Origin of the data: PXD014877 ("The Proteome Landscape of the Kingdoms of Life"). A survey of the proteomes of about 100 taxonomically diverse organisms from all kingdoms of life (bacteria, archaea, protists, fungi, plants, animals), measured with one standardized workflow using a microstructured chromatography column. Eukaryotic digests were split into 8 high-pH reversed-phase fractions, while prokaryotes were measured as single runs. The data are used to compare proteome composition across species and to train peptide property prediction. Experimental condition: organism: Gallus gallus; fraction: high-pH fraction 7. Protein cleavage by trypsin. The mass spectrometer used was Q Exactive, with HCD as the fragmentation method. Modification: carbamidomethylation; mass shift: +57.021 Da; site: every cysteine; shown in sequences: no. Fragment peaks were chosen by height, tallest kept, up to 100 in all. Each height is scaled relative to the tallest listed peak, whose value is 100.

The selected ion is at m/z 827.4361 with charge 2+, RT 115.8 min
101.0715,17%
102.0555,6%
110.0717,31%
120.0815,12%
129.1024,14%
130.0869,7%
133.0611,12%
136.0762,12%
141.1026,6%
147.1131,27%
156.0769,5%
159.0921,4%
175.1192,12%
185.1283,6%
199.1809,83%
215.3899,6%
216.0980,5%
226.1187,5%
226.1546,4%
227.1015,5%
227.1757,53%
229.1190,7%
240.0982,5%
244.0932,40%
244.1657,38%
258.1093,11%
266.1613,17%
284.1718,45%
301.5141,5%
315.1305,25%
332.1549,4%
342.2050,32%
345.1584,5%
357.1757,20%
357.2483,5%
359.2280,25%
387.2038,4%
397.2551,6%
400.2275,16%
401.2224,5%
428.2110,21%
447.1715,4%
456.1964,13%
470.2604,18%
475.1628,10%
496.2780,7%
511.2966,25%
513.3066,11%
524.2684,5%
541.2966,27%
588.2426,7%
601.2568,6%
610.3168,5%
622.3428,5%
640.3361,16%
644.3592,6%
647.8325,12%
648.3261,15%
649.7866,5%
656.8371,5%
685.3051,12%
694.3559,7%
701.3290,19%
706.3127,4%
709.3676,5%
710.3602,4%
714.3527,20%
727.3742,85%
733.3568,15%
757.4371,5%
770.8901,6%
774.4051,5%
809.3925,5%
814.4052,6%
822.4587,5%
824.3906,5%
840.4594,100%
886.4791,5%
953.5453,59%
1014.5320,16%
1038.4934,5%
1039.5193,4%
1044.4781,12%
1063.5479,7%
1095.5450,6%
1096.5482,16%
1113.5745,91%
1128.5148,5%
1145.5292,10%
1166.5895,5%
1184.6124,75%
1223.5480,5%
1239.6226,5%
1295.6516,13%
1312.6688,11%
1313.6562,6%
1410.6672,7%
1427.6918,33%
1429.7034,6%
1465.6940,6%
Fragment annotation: 147.11 = y1, 284.17 = y2, 397.26 = y3, 511.30 = y4, 640.34 = y5, 727.37 = y6, 840.46 = y7, 953.55 = y8, 1113.57 = y9, 1184.61 = y10, 1312.67 = y11, 656.84 = y11++, 1427.69 = y12, 714.35 = y12++, 770.89 = y13++, 227.18 = b2, 342.21 = b3, 470.26 = b4, 541.30 = b5, 701.33 = b6, 814.41 = b7, 1014.53 = b9, 129.10 = y1-H2O, 130.09 = y1-NH3, 266.16 = y2-H2O, 709.37 = y6-H2O, 1096.55 = y9-NH3, 1166.59 = y10-H2O, 1295.65 = y11-NH3, 647.83 = y11-H2O++, 648.33 = y11-NH3++, 1410.67 = y12-NH3, 524.27 = b5-NH3, 199.18 = a2, 513.31 = a5, 216.10 = internal DQ-CO, 229.12 = internal LD, 244.09 = internal DQ, 315.13 = internal DQA, 345.16 = internal ACI, 357.18 = internal LDQ, 387.20 = internal CIL, 428.21 = internal LDQA, 475.16 = internal DQAC, 101.07 = Q immonium, 102.06 = E immonium, 110.07 = H immonium
Sequences that fit:
1. LLDQACILSENLHK (almost certain)
Modifications: only the fixed ones; Formula: C71H120N20O23S; Share of listed intensity explained: 74%; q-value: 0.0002; Protein's organism: Gallus gallus; Order not shown by the fragments: none